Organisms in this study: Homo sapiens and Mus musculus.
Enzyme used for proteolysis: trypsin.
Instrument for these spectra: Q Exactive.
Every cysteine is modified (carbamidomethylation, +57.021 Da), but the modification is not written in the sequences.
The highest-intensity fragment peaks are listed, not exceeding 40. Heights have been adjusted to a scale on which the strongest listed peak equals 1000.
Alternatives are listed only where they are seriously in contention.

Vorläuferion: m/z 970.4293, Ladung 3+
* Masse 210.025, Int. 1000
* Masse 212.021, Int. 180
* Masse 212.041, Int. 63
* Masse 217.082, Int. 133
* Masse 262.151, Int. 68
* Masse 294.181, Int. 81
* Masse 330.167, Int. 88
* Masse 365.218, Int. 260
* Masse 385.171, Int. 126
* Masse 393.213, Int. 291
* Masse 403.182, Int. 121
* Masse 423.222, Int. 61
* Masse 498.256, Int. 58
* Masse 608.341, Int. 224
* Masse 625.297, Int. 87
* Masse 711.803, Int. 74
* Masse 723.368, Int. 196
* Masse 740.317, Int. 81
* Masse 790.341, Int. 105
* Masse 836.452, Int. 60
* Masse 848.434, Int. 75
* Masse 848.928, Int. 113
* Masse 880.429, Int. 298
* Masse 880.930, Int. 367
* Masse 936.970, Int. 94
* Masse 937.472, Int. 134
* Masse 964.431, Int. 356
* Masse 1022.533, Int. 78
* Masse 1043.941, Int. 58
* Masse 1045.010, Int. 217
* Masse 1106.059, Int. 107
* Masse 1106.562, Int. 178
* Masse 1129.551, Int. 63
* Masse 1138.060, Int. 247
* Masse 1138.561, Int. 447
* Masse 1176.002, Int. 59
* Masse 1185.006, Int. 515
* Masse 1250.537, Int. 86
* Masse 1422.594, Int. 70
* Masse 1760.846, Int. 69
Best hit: QPAIMPGQSYGLEDGSCSYKDFSESR (confidence 90%)
Modified residues: only the fixed ones
Elemental formula: C123H185N33O45S2
Calculated monoisotopic mass: 2908.2644 Da
Error: +0.6 ppm
Explained intensity: 25%
Backbone bonds with an ion: 7 of 25
Measured neutral mass: 2908.266 Da
Stretches of unproven order: Q1-I4, P6-Q8, S9-D14, G15-K20, F22-E24, S25-R26
Peak labels: 262.151 y2, 625.297 y5, 740.317 y6, 1422.594 y12, 711.803 y12++, 1043.941 y18++, 1185.006 y21++, 1250.537 y22++, 1176.002 y21-H2O++, 393.213 b4-NH3, 964.431 precursor-H2O+++